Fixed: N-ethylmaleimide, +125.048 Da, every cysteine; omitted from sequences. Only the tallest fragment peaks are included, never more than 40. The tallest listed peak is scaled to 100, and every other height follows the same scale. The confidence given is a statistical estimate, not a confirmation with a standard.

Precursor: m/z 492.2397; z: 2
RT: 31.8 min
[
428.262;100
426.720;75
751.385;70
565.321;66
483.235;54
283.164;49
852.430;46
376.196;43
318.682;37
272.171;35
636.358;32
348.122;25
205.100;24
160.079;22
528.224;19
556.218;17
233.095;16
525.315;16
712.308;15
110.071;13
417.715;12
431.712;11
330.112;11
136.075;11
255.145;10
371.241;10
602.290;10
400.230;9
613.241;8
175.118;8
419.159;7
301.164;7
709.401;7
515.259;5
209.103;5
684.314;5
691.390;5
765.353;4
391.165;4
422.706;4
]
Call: MTDAHGVPR (0.99)
Modifications: none
Theoretical neutral mass: 982.4654 Da
Precursor error: -0.6 ppm
Bond coverage: 8 of 8
Precursor neutral mass: 982.465 Da
Peptide ends: one end was not made by the enzyme
Annotation: 428.262 -> y4; 426.720 -> y8 2+; 751.385 -> y7; 565.321 -> y5; 483.235 -> precursor-H2O 2+; 283.164 -> y5 2+; 852.430 -> y8; 376.196 -> y7 2+; 318.682 -> y6 2+; 272.171 -> y2; 636.358 -> y6; 348.122 -> b3; 205.100 -> a2; 528.224 -> a5; 556.218 -> b5; 233.095 -> b2; 712.308 -> b7; 110.071 -> imm(H); 417.715 -> y8-H2O 2+; 330.112 -> b3-H2O; 255.145 -> y2-NH3; 371.241 -> y3; 613.241 -> b6; 175.118 -> y1; 419.159 -> b4; 209.103 -> internal AH; 684.314 -> a7; 391.165 -> a4

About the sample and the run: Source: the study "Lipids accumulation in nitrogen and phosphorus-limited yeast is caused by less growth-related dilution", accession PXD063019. Organisms in this study: Yarrowia lipolytica and Rhodotorula toruloides. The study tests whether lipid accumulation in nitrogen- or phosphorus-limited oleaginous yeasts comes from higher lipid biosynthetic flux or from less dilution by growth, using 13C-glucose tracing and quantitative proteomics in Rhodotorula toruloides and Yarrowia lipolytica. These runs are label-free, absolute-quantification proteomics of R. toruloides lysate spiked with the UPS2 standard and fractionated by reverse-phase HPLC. Sample conditions: strain: IFO0880; material: cells; method: label-free data-dependent acquisition, Orbitrap Fusion Lumos. Digested with trypsin. Ions fragmented via HCD.